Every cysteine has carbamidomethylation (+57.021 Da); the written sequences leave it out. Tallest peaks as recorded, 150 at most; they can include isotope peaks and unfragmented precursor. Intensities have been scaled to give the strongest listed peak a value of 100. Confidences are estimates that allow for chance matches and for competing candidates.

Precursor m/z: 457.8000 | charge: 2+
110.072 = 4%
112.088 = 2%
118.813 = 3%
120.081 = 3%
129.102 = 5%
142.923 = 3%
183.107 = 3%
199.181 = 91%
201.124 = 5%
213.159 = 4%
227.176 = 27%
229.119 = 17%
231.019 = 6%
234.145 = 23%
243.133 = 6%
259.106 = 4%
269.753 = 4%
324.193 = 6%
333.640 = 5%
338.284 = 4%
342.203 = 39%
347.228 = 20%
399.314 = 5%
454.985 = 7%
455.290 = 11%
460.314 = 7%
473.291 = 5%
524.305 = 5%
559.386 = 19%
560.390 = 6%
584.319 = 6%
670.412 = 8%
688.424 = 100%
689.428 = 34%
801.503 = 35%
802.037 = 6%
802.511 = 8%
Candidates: {"LLEVLISK": "99%"}
Mods: none; Elemental formula: C43H79N9O12; Theoretical neutral mass: 913.5848 Da; Precursor error: +0.7 ppm; Intensity explained: 86%; Cleavages seen: 6 of 7; Observed mass: 913.585 Da; Order not fixed by the main ion series: S7-K8
Assigned peaks: 129.10 y1-H2O | 199.18 a2 | 201.12 int(IS) | 213.16 int(VL) | 227.18 b2 | 229.12 int(EV) | 234.15 y2 | 243.13 int(LE) | 324.19 int(LEV-H2O) | 342.20 int(LEV) | 347.23 y3 | 455.29 b4 | 460.31 y4 | 559.39 y5 | 560.39 y5 iso1 | 670.41 y6-H2O | 688.42 y6 | 689.43 y6 iso1 | 801.50 y7 | 802.51 y7 iso1

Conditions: Source species: Homo sapiens. Protease used: trypsin. Precursors were fragmented using HCD.